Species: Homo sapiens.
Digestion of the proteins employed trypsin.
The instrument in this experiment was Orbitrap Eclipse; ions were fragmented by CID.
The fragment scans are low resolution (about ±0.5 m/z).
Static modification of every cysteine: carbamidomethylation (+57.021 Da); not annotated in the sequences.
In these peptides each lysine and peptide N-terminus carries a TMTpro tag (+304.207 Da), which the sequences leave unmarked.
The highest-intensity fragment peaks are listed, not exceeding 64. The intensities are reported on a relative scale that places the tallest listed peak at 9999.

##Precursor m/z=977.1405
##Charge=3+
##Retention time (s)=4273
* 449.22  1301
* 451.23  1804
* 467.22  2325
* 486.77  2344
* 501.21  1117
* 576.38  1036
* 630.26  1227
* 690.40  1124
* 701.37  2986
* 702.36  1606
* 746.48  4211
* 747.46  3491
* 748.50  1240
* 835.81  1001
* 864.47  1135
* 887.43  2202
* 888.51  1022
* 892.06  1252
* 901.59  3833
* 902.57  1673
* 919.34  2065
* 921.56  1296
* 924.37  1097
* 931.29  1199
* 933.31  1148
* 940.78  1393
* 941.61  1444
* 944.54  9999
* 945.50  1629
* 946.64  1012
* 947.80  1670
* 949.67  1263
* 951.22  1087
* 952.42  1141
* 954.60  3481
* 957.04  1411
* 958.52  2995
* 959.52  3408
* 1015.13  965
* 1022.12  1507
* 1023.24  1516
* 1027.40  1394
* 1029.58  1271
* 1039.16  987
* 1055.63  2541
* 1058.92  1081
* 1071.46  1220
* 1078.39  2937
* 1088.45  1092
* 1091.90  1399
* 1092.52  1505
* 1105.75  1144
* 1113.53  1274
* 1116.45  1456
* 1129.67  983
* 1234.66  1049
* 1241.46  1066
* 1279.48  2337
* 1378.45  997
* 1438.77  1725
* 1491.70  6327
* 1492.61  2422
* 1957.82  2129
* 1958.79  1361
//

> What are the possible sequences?
- VATGGGPGAPPGSQPDYSAAWAEYYR (confidence 99%)

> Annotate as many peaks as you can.
a9 at 944.54; y12 at 1491.70; y12++ at 746.48; b8 at 901.59; b9-H2O at 954.60; y7 at 958.52; y5 at 701.37; y12 13C at 1492.61; y10 at 1279.48; y6 at 887.43; y17 at 1957.82; b14 at 1438.77; b8 13C at 902.57; y5 13C at 702.36; b20++ at 1022.12; y9 at 1116.45; y20++ at 1091.90; y17 13C at 1958.79; y8 at 1029.58; y4 at 630.26; y16++ at 931.29; b5 at 690.40; y3 at 501.21; b18++ at 951.22; b3 at 576.38; y6 13C at 888.51; b25++ at 1378.45; y18++ at 1015.13

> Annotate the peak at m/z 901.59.
m/z 901.59 = b8; the first 8 residues (VATGGGPG), charge 1+.

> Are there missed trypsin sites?
No missed sites.

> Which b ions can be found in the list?
b3, b5, b8, b14, b18, b20 and b25.